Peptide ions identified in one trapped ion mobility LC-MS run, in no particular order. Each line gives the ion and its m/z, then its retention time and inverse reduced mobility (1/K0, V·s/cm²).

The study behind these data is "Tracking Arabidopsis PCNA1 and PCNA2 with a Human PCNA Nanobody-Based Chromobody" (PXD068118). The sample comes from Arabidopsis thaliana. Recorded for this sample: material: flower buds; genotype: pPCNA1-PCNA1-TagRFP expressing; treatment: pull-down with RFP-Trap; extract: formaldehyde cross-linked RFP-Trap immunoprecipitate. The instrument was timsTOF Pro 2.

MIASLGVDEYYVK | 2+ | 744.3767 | 51.6 min | 1.024
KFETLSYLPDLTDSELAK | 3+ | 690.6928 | 65.8 min | 0.874
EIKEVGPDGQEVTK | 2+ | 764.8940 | 14.7 min | 0.997
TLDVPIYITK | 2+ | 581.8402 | 55.2 min | 0.908
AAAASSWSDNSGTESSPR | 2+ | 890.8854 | 14.9 min | 1.040
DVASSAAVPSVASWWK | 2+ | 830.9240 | 66.6 min | 1.028
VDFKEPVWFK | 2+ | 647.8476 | 52.8 min | 0.932
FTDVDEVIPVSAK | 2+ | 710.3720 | 48.3 min | 0.964
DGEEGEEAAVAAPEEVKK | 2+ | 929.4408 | 18.3 min | 1.092
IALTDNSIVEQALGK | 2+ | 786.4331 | 63.0 min | 1.028
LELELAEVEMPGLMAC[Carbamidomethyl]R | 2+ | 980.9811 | 74.6 min | 1.139
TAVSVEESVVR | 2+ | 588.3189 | 25.6 min | 0.857
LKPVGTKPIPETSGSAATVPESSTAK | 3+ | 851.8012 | 22.4 min | 0.960
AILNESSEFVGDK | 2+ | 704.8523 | 36.3 min | 0.968
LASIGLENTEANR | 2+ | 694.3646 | 29.6 min | 0.997
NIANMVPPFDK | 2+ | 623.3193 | 51.6 min | 0.887
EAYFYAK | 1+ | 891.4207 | 21.9 min | 1.203
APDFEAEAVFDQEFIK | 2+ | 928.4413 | 69.7 min | 1.103
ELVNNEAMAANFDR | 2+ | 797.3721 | 37.8 min | 1.022
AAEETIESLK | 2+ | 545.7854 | 23.4 min | 0.843
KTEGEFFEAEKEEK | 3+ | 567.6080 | 17.5 min | 0.857
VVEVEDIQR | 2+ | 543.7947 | 21.9 min | 0.842
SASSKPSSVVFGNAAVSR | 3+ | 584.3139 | 25.7 min | 0.889
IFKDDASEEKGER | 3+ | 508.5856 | 11.8 min | 0.816
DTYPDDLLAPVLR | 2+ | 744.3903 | 70.1 min | 0.984
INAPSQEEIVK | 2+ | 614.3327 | 22.7 min | 0.893